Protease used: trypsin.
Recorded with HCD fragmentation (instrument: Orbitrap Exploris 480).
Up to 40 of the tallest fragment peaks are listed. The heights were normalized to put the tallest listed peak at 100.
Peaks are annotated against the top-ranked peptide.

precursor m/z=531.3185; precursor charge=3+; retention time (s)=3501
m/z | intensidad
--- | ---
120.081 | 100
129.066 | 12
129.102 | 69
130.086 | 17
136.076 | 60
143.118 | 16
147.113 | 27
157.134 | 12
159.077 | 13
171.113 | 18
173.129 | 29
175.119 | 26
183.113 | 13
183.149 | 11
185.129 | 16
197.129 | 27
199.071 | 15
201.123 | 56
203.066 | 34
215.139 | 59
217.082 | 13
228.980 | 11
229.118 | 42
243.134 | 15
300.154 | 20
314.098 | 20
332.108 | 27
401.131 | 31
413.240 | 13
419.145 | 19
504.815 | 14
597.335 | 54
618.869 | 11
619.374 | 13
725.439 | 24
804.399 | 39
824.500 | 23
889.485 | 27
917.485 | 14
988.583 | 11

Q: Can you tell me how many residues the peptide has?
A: Residue count: 14.

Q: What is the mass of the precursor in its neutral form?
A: The calculation (m/z − 1.00728) × 3 returns 1590.934 Da.

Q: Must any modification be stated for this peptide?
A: No, none to report.

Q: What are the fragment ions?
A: 175.12 -> y1 +R, 597.34 -> y5, 824.50 -> y7 +VK, 504.82 -> y9²⁺ +AL, 618.87 -> y11²⁺ +DI, 243.13 -> b2 +EI, 215.14 -> a2, 300.15 -> int(DIA), 413.24 -> int(IDIA), 619.37 -> y11²⁺ iso1

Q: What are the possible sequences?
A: EIIDIALVKPEVPR
Confidence: 99%

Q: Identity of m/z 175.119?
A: Ion: y1. m/z: 175.119. Corresponds to the last residue (R), charge 1+.